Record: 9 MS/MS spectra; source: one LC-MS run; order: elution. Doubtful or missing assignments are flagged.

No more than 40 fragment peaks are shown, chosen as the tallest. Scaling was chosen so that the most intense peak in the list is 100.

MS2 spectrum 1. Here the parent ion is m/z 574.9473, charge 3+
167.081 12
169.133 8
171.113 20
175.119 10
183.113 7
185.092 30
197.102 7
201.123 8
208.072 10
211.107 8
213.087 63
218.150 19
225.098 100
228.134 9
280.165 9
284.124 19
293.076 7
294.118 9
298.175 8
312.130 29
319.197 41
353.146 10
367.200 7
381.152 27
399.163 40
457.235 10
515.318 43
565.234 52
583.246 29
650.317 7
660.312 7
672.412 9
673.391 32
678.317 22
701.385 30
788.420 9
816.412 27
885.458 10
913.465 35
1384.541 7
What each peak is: 218.150 y2; 319.197 y3; 515.318 y5; 701.385 y7; 816.412 y8; 913.465 y9; 457.235 y9(2+); 225.098 b2; 312.130 b3; 399.163 b4; 583.246 b6; 201.123 y2-NH3; 294.118 b3-H2O; 381.152 b4-H2O; 565.234 b6-H2O; 678.317 b7-H2O; 197.102 a2; 167.081 internal-SP-H2O; 185.092 internal-SP; 213.087 internal-PD; 228.134 internal-LN; 280.165 internal-PSL-H2O; 284.124 internal-PDA; 298.175 internal-PSL
Possible peptides:
1) SHSSPSLNPDAS(fo)PVTAK	0.85
2) something else	0.15

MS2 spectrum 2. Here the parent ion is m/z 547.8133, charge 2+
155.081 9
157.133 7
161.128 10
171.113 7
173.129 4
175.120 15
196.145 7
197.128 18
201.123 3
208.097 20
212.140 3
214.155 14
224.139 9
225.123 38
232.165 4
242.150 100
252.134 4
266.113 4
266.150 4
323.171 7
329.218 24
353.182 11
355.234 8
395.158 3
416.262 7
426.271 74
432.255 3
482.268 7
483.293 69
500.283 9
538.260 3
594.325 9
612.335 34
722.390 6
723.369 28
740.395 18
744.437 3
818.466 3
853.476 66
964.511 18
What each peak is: none made
Possible peptides: unknown

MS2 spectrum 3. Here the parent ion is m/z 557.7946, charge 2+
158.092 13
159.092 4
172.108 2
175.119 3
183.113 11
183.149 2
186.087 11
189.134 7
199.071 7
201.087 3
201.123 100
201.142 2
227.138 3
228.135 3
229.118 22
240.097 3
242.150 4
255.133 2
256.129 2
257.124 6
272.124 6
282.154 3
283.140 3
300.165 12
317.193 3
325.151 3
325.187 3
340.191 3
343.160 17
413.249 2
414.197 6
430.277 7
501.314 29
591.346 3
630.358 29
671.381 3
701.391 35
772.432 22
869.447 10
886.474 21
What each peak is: 189.134 y1; 317.193 y2; 430.277 y3; 501.314 y4; 630.358 y5; 701.391 y6; 772.432 y7; 886.474 y8; 229.118 b2; 343.160 b3; 414.197 b4; 172.108 y1-NH3; 300.165 y2-NH3; 413.249 y3-NH3; 869.447 y8-NH3; 325.151 b3-H2O; 201.123 a2; 158.092 internal-NA-CO; 186.087 internal-NA; 201.087 internal-AE; 228.135 internal-LN; 242.150 internal-LQ; 257.124 internal-NAA; 272.124 internal-AAE
Possible peptides:
1) DLNAAEALQR(me)	0.90

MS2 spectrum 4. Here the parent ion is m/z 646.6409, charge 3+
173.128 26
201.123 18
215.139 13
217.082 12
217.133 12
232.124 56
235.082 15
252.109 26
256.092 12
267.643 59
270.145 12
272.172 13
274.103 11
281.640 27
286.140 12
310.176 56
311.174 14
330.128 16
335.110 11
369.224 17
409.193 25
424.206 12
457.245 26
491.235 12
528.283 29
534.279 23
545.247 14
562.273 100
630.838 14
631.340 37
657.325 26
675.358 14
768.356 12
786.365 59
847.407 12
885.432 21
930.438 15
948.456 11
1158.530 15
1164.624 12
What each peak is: none made
Possible peptides: unknown

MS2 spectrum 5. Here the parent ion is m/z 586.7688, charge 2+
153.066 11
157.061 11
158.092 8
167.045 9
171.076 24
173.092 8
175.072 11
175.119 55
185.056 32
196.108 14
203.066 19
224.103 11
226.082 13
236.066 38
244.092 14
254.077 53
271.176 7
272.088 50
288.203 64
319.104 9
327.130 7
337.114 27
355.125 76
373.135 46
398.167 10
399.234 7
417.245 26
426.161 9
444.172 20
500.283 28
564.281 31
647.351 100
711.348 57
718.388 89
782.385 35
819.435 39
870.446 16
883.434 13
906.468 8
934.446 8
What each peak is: 175.119 y1; 288.203 y2; 417.245 y3; 711.348 y5; 782.385 y6; 883.434 y7; 203.066 b2; 158.092 y1-NH3; 271.176 y2-NH3; 399.234 y3-H2O; 185.056 b2-H2O; 272.088 b3-H2O; 373.135 b4-H2O; 444.172 b5-H2O; 175.072 a2; 173.092 internal-TA
Possible peptides:
1) (fo)-SSSTAYMELR	0.85
2) something else	0.15

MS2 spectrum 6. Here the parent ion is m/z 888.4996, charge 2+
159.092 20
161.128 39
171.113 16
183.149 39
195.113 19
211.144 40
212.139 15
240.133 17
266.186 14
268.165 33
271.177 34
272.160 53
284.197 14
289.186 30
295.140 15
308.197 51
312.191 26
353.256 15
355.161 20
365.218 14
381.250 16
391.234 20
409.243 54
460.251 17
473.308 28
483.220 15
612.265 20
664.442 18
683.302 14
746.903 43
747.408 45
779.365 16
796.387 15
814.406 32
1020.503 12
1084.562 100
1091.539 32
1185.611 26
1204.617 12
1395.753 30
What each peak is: none made
Possible peptides: not identified

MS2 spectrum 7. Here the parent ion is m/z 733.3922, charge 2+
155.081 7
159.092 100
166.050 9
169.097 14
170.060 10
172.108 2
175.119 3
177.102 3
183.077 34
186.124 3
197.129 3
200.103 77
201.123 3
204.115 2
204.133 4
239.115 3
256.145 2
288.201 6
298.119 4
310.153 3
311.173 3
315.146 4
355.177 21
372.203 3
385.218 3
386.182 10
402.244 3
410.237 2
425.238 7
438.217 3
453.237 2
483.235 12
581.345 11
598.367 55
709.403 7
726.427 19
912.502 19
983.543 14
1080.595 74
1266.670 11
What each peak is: 288.201 y2; 402.244 y3; 598.367 y5; 726.427 y6; 912.502 y7; 983.543 y8; 1080.595 y9; 1266.670 y10; 200.103 b2; 386.182 b3; 483.235 b4; 385.218 y3-NH3; 581.345 y5-NH3; 709.403 y6-NH3; 183.077 b2-NH3; 172.108 a2; 169.097 internal-PA; 197.129 internal-PV; 311.173 internal-PVN; 315.146 internal-QW; 355.177 internal-WPA; 410.237 internal-PVNV; 159.092 immonium W
Possible peptides:
1) AQWPAWQPVNVR(me)	0.85
2) something else	0.15

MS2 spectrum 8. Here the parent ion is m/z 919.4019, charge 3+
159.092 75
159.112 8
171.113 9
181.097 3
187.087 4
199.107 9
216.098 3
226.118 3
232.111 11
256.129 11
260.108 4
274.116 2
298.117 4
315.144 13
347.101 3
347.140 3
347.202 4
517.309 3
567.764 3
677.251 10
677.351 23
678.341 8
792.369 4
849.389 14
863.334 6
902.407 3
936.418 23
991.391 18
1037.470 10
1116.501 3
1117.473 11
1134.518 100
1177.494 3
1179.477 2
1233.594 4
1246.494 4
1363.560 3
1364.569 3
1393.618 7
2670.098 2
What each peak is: 347.202 y3; 517.309 y5; 677.351 y6; 792.369 y7; 849.389 y8; 936.418 y9; 1037.470 y10; 1134.518 y11; 567.764 y11(2+); 1233.594 y12; 1393.618 y13; 677.251 b6; 863.334 b7; 991.391 b8; 1363.560 b11; 1116.501 y11-H2O; 199.107 b2-NH3; 1246.494 b10-H2O; 171.113 internal-GL; 232.111 internal-VC(cam)-CO; 260.108 internal-VC(cam); 315.144 internal-WQ; 347.101 internal-C(cam)GE; 347.140 internal-SVC(cam); 159.092 immonium W; 1364.569 b11+i
Possible peptides:
1) KSDC(cam)GEWQWSVC(cam)VPTSGDC(cam)GLGTR(me)	0.85
2) something else	0.15

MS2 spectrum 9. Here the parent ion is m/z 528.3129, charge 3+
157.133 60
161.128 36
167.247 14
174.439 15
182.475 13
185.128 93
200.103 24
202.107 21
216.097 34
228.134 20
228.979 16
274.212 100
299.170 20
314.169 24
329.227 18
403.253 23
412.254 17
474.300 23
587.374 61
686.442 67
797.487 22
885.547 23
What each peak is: none made
Possible peptides: none found

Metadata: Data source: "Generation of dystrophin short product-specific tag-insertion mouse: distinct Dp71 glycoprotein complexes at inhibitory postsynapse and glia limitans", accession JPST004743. The sample analysed here came from Mus musculus. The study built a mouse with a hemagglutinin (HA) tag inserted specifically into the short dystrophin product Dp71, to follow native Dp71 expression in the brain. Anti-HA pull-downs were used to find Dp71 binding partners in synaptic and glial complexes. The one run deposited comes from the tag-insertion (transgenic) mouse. enzyme=trypsin. Fragment spectra were generated by HCD and measured on Q Exactive.